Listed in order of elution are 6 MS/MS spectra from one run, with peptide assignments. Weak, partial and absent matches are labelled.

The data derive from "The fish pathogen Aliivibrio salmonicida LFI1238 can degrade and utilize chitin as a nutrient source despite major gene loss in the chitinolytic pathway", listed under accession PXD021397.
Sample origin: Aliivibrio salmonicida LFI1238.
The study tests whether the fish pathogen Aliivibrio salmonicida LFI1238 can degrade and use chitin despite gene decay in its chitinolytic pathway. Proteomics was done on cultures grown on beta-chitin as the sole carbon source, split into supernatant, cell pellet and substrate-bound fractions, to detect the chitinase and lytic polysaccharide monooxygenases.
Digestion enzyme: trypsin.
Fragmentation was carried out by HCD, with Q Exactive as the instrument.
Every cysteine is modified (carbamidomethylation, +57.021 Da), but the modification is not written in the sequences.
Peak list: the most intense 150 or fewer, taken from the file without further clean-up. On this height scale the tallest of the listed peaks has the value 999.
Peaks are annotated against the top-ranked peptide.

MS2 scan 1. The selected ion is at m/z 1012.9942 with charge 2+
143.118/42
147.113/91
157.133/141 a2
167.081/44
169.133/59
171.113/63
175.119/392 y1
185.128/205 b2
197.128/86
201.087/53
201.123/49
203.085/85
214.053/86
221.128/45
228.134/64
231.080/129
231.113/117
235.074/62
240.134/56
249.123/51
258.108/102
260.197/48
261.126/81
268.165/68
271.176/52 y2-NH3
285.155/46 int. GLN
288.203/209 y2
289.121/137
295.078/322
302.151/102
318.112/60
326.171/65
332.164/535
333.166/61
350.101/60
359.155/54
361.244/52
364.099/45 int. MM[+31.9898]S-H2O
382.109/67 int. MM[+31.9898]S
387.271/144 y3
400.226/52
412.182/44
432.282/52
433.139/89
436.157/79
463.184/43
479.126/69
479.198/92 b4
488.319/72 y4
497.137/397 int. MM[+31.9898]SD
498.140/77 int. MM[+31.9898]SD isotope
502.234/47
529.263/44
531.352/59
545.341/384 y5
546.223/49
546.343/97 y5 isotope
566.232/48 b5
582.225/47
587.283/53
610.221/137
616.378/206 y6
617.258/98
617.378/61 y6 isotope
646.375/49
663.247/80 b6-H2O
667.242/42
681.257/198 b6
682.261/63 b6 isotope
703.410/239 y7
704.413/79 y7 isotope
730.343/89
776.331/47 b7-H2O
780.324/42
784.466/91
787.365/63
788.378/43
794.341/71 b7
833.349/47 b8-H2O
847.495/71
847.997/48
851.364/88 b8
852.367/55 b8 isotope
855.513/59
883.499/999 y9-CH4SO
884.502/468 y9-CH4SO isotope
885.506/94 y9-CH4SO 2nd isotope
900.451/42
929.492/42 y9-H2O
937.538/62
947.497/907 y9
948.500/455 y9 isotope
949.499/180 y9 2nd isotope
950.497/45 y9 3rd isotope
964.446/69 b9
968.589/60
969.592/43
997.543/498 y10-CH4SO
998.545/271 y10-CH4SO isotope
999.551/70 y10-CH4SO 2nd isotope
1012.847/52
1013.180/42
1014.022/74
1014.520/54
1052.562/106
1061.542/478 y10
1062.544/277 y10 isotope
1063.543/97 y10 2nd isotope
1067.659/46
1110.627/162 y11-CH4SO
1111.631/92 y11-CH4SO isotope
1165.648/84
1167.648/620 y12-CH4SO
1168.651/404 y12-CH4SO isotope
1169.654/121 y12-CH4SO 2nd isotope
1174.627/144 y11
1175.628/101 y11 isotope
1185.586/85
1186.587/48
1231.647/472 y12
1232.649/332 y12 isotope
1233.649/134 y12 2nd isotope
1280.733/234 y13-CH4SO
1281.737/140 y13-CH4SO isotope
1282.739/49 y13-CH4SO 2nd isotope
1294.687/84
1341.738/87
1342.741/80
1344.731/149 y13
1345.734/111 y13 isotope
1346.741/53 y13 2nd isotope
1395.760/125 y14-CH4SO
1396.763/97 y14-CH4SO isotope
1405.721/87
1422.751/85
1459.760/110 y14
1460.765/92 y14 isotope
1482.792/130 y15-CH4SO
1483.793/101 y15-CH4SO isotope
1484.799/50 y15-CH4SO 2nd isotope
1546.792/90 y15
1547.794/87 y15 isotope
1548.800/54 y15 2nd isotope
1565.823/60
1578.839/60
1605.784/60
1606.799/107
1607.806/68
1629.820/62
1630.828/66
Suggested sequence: AIMM[+31.9898]SDLGLNPM[+15.9949]SAGTVIR, probability 0.70; alternatively AIM[+31.9898]MSDLGLNPM[+15.9949]SAGTVIR, probability 0.15
Too few site-determining ions to place the modification firmly.
Protein: Ribosome-recycling factor (frr, B6EK54)
Protein positions: 81-99
Measured neutral mass: 2023.974 Da

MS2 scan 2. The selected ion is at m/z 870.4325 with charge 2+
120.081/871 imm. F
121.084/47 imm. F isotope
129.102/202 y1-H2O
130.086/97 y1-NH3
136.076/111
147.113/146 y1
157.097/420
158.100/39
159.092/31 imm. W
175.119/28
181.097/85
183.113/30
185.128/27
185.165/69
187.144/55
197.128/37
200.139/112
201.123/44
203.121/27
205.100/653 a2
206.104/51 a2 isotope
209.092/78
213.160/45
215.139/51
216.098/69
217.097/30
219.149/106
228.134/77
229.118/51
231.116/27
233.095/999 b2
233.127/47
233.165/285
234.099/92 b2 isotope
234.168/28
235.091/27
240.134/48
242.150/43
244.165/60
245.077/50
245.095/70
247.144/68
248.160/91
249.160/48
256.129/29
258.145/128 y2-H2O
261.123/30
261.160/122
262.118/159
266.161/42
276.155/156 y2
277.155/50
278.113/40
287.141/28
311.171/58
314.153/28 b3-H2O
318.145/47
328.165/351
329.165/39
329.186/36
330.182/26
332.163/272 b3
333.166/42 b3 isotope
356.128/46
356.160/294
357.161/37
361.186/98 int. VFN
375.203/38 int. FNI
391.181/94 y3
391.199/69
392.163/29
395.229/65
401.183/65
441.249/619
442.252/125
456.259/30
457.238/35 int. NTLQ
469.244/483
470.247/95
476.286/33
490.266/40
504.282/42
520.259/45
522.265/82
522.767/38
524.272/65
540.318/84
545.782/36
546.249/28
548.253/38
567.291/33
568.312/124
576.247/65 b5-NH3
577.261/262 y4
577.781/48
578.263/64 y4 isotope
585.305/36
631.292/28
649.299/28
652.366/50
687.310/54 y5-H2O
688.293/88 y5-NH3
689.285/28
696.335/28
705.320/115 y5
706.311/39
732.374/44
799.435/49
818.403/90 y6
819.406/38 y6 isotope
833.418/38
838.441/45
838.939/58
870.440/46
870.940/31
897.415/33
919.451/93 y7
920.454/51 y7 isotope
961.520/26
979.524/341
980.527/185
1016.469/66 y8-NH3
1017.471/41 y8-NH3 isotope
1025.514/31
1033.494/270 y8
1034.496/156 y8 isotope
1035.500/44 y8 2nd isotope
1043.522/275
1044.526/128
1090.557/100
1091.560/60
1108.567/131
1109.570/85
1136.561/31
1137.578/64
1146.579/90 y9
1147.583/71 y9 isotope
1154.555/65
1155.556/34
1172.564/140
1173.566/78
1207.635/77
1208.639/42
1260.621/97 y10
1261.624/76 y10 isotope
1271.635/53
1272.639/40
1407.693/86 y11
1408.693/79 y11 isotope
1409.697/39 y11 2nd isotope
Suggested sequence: TMVFNINTLQWDEK isolated at M+1, probability 0.99
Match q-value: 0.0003
Protein: Glycerol kinase (glpK, B6ER09)
Protein positions: 190-203
Measured neutral mass: 1738.850 Da (M+1 peak)

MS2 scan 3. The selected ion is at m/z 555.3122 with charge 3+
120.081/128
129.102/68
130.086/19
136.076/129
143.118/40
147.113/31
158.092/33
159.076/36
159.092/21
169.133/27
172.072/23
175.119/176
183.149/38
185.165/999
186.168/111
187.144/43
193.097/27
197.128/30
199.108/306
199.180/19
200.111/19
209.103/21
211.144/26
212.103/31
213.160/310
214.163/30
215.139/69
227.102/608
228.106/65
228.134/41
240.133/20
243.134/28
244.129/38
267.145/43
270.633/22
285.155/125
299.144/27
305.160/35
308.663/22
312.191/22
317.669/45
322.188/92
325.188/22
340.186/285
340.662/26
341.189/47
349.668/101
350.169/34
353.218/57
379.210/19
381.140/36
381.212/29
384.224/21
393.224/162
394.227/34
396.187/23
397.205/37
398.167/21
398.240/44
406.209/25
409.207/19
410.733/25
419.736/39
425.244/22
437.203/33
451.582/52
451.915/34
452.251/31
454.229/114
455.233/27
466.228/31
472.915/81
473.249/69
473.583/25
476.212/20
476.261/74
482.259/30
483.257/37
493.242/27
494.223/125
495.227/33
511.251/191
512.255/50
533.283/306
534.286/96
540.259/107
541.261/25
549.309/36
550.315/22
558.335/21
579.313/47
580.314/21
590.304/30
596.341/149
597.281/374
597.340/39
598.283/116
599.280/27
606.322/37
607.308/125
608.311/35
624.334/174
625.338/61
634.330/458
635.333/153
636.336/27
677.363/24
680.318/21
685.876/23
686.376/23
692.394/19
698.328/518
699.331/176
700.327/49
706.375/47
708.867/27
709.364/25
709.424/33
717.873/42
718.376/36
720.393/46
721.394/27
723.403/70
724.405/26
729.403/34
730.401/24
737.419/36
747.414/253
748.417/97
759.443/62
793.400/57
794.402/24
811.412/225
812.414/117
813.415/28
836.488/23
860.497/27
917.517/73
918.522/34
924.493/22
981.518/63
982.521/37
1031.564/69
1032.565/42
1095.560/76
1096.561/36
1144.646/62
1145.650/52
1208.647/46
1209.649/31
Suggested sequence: no confident match
Measured neutral mass: 1662.915 Da

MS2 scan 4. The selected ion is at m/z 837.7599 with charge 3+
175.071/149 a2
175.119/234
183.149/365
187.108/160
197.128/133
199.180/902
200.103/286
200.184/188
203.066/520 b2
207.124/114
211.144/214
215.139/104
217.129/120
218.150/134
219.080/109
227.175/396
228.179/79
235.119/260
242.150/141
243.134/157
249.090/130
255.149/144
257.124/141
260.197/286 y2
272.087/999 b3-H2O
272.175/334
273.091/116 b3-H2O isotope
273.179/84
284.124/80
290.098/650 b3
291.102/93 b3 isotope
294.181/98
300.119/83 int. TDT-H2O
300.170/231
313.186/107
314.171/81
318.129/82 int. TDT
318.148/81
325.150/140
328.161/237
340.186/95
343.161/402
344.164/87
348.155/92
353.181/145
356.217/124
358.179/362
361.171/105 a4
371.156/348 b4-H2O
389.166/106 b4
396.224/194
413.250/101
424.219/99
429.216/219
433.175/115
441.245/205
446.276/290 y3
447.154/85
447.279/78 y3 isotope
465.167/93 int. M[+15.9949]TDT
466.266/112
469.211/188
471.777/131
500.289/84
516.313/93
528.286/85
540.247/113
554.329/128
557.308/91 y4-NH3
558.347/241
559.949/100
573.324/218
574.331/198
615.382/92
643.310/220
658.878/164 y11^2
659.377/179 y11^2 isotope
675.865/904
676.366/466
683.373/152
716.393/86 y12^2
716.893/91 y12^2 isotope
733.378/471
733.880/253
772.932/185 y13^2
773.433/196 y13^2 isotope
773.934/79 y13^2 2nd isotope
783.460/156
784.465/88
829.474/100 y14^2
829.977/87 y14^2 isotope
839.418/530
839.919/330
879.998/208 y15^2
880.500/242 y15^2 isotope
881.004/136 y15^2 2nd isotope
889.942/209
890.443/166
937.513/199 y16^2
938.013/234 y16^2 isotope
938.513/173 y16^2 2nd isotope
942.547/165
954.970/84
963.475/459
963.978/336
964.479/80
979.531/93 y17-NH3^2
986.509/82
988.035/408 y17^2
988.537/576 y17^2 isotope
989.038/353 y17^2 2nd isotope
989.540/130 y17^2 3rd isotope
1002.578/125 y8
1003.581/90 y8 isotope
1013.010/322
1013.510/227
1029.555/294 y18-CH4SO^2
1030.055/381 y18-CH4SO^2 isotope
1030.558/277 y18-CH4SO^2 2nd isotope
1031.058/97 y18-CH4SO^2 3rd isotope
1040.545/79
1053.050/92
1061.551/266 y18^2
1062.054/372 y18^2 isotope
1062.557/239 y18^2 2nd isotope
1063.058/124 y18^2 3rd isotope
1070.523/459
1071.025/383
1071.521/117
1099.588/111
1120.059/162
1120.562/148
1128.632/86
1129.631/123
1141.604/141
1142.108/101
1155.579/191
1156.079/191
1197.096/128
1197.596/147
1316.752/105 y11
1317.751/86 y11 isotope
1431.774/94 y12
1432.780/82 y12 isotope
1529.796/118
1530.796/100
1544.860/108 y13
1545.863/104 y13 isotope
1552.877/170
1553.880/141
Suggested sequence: SDSVM[+15.9949]TDTILDSARPAFIQWLK isolated at M+1, probability 0.99
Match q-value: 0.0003
Protein: Methyl-accepting chemotaxis protein (VSAL_I1636, B6EMD7)
Protein positions: 144-165
Measured neutral mass: 2510.258 Da (M+1 peak)

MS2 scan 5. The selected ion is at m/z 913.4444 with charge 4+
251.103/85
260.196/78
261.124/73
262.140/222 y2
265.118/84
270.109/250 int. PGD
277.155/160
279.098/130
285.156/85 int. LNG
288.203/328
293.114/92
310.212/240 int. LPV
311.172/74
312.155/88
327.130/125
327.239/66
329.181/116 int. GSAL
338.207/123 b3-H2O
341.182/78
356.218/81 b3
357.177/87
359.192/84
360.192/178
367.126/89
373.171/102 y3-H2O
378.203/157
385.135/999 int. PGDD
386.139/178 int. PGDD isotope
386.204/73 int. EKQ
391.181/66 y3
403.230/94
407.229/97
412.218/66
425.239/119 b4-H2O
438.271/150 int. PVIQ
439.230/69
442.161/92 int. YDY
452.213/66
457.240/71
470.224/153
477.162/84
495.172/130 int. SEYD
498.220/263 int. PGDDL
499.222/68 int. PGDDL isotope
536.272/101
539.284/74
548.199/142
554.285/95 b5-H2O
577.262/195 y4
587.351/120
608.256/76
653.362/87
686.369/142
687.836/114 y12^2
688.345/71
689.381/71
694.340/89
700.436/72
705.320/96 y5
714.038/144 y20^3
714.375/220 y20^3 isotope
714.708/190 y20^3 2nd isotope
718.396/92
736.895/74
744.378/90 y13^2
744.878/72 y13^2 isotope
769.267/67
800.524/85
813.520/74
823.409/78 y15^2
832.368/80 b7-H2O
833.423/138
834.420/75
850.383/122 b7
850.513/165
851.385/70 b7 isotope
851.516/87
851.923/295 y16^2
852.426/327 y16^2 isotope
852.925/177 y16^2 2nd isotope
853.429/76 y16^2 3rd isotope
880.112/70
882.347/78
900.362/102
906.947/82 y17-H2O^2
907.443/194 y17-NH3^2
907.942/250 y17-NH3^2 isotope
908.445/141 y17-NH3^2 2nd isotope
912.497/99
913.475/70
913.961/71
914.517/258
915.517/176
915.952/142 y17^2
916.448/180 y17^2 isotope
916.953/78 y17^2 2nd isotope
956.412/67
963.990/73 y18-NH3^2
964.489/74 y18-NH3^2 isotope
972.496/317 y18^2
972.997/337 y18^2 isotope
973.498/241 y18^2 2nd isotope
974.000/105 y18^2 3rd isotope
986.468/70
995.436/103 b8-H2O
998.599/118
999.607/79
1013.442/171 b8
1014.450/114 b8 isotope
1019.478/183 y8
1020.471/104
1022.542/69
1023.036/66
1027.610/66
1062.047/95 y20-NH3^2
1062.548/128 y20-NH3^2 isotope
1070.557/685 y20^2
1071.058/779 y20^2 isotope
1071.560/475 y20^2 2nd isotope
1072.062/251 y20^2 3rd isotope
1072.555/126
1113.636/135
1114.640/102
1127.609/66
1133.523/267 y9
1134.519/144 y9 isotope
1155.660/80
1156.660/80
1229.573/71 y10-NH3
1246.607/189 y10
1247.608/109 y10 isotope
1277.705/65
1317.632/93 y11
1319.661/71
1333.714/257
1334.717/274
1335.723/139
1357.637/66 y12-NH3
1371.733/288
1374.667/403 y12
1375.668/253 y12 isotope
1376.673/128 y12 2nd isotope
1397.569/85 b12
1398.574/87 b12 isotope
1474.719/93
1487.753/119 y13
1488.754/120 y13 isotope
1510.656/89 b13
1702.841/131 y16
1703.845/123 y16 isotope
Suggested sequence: ELLSEYDYPGDDLPVIQGSALGALNGEKQWEDK isolated at M+1, probability 0.99
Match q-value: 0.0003
Protein: Elongation factor Tu (tuf, B6ENS0)
Protein positions: 156-188
Measured neutral mass: 3649.748 Da (M+1 peak)

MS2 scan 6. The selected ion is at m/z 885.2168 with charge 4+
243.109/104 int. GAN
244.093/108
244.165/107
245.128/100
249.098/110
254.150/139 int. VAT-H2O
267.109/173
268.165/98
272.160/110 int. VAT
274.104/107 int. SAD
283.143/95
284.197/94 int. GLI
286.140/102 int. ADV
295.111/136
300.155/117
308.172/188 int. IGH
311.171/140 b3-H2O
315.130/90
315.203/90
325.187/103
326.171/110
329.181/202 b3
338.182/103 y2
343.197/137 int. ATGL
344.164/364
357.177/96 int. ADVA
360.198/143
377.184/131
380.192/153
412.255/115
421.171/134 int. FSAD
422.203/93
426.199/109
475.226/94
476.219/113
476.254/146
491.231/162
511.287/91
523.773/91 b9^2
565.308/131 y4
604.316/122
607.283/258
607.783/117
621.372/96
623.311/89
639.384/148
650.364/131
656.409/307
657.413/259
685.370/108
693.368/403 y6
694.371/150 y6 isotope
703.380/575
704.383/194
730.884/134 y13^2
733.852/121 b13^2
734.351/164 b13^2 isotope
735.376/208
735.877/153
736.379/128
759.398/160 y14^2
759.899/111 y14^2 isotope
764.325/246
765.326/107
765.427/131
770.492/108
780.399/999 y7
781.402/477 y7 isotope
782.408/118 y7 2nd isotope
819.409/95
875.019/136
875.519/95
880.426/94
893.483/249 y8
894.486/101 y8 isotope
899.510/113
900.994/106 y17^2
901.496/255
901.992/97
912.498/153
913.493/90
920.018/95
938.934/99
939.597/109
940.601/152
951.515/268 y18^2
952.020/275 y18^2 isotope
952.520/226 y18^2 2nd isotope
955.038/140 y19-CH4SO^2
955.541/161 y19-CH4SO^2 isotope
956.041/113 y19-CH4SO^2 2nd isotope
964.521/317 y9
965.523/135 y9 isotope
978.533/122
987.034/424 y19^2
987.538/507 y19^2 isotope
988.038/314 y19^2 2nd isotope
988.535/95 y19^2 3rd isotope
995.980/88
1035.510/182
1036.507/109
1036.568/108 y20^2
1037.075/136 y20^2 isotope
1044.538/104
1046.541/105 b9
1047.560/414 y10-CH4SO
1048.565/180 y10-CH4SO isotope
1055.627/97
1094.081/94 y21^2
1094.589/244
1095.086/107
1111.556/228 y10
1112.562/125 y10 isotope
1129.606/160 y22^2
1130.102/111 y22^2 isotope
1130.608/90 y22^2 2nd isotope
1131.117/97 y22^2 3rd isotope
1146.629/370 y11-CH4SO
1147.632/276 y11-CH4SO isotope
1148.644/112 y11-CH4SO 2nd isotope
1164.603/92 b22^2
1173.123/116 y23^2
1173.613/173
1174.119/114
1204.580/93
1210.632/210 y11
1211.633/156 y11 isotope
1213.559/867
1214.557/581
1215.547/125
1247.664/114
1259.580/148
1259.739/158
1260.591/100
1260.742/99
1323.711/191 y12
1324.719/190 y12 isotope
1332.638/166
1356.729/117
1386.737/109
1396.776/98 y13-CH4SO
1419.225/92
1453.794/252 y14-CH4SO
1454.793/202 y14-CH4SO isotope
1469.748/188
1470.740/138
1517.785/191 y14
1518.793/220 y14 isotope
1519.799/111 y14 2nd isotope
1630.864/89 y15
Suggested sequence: LNTMKVPVM[+31.9898]FSADVATGLIGHLVM[+15.9949]AISGANLYR, probability 0.65; alternatively LNTM[+31.9898]KVPVMFSADVATGLIGHLVM[+15.9949]AISGANLYR, probability 0.15
Too few site-determining ions to place the modification firmly.
Measured neutral mass: 3536.838 Da